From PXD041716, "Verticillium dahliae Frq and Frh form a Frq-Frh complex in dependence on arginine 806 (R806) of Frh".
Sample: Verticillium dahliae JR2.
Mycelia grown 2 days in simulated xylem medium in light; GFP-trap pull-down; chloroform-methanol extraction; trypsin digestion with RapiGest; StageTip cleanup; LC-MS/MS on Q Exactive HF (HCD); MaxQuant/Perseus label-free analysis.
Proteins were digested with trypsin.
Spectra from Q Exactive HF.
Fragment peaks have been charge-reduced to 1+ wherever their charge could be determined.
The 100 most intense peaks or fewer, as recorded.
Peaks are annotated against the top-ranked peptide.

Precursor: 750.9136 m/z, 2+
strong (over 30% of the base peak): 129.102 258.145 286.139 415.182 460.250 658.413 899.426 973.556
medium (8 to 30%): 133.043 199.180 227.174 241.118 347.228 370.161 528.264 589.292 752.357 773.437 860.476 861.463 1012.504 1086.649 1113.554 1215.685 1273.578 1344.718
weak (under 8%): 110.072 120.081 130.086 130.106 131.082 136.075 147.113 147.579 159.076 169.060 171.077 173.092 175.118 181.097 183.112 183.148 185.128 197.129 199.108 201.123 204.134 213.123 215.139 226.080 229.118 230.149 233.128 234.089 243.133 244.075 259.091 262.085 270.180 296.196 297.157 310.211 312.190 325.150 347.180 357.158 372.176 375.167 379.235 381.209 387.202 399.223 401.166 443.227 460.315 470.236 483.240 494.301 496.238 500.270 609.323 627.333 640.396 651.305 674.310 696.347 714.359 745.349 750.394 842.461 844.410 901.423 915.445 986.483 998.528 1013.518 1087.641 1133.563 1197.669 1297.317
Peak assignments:
- 147.113: y1 +K
- 347.228: y3 +SL
- 460.315: y4 +L
- 658.413: y6 +PT
- 773.437: y7 +D
- 860.476: y8 +S
- 973.556: y9 +I
- 1086.649: y10 +I
- 1215.685: y11 +E
- 1344.718: y12 +E
- 286.139: b2 +(cam)-VE
- 415.182: b3 +E
- 528.264: b4 +I
- 130.086: y1-NH3
- 640.396: y6-H2O
- 842.461: y8-H2O
- 1197.669: y11-H2O
- 129.102: a1
- 258.145: a2
- 500.270: a4
- 181.097: int. PT-H2O
- 183.112: int. IS-H2O
- 197.129: int. TL-H2O
- 199.108: int. PT
- 199.180: int. II-CO
- 201.123: int. IS
- 215.139: int. TL
- 227.174: int. II
- 243.133: int. EI
- 259.091: int. EE
- 312.190: int. PTL
- 372.176: int. EEI
- 399.223: int. PTLS
- 401.166: int. SDPT
- 130.106: a1 M+1
Best candidate: (cam)-VEEIISDPTLSLK
Posterior probability: 90%
Calculated monoisotopic mass: 1499.8083 Da
Error: +2.9 ppm
Measured neutral mass: 1499.813 Da
Stretches of unproven order: P8-T9, S11-L12